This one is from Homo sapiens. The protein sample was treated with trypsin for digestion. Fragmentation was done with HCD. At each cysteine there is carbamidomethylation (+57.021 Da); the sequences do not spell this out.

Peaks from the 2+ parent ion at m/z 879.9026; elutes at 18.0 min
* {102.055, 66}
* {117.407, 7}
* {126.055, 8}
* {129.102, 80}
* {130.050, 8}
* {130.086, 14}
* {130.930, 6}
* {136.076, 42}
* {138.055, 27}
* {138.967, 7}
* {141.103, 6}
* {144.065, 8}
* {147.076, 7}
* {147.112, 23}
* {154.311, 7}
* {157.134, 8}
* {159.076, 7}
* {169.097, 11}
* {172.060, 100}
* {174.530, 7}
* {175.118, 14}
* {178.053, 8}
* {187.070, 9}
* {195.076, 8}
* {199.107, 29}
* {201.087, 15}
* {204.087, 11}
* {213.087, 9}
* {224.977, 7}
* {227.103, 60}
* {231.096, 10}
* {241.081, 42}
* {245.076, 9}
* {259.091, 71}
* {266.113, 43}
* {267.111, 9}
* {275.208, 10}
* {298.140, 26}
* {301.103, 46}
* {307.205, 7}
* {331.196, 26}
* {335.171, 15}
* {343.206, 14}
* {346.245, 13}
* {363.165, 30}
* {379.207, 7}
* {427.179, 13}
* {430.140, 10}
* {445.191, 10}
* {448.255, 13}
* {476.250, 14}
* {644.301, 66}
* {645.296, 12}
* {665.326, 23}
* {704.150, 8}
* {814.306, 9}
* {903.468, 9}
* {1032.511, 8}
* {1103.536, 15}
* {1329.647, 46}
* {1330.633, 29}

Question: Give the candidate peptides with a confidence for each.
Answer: (+42.01)-EEEPEAEEEEVAAKK
Probability correct: 99%

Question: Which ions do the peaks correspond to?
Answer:
102.055 → imm E
129.102 → y(1)-H2O
130.086 → y(1)-NH3
144.065 → a(1)
147.112 → y(1)
172.060 → b(1)
275.208 → y(2)
298.140 → internal PEA
301.103 → b(2)
346.245 → y(3)
379.207 → y(7)-NH3(2+)
427.179 → internal EPEA
430.140 → b(3)
665.326 → y(12)(2+)
903.468 → y(8)
1032.511 → y(9)
1103.536 → y(10)
1329.647 → y(12)

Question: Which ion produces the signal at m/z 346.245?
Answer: The peak at m/z 346.245 is y(3): the last 3 residues (AKK), charge 1+.

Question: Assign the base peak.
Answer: The m/z 172.060 peak is b(1), meaning the first residue (E), charge 1+.

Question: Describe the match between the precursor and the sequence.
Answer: From the calculated m/z, 879.8994, an error of +3.6 ppm follows.

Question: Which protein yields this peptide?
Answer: Neurofilament medium polypeptide (NEFM, P07197), residues 496 to 510.